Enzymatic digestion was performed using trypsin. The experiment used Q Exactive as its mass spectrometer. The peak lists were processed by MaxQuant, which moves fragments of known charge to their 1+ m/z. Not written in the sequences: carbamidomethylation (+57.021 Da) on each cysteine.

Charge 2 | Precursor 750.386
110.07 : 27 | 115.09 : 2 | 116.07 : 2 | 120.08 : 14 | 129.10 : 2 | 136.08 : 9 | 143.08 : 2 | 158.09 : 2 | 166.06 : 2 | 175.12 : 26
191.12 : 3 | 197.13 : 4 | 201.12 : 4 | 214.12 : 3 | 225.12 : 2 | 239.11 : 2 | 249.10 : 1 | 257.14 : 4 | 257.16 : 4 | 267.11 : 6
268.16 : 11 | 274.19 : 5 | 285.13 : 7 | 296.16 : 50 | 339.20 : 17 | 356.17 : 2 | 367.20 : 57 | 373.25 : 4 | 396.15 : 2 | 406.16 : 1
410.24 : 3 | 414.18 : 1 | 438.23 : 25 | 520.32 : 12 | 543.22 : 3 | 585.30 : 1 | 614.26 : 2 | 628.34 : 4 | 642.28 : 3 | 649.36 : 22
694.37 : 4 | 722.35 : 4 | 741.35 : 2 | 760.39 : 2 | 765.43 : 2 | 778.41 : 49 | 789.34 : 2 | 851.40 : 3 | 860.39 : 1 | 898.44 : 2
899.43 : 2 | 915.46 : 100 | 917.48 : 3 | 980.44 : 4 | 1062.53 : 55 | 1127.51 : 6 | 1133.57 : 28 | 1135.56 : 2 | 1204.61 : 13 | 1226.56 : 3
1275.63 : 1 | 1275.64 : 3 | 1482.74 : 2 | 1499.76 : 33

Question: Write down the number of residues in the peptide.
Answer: The peptide is 13 residues long.

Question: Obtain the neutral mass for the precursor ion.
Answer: The m/z less the proton mass (1.00728), all multiplied by 2, is 1498.757 Da.

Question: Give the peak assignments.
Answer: y1 175.12, y2 274.19, y3 373.25, y4 520.32, y5 649.36, y6 778.41, y7 915.46, y8 1062.53, y9 1133.57, y10 1204.61, y11 1275.64, b2 225.12, b3 296.16, b4 367.20, b5 438.23, b6 585.30, b7 722.35, b8 851.40, b9 980.44, b10 1127.51, y1-17 158.09, y2-17 257.16, y6-18 760.39, y7-17 898.44, a2 197.13, a3 268.16, a4 339.20, a5 410.24, a7 694.37, precursor 1499.76, int. AA-28 115.09, int. AA 143.08, int. AAA 214.12, int. HE-28 239.11, int. HE-18 249.10, int. FH-28 257.14, int. HE 267.11, int. FH 285.13, int. AFH 356.17, int. HEE 396.15, int. EEF 406.16, int. FHE 414.18, int. FHEE 543.22, immonium H 110.07, immonium F 120.08

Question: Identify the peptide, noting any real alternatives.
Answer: {"(-17.03)-QLAAAFHEEFVVR": "99%"}

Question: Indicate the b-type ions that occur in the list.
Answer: b2, b3, b4, b5, b6, b7, b8, b9 and b10.

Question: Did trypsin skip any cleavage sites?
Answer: Zero.

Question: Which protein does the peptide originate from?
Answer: RNA-binding protein FXR1 (Fxr1, Q5XI81), residues 214 to 226; it is shared, with other genes numbering 1.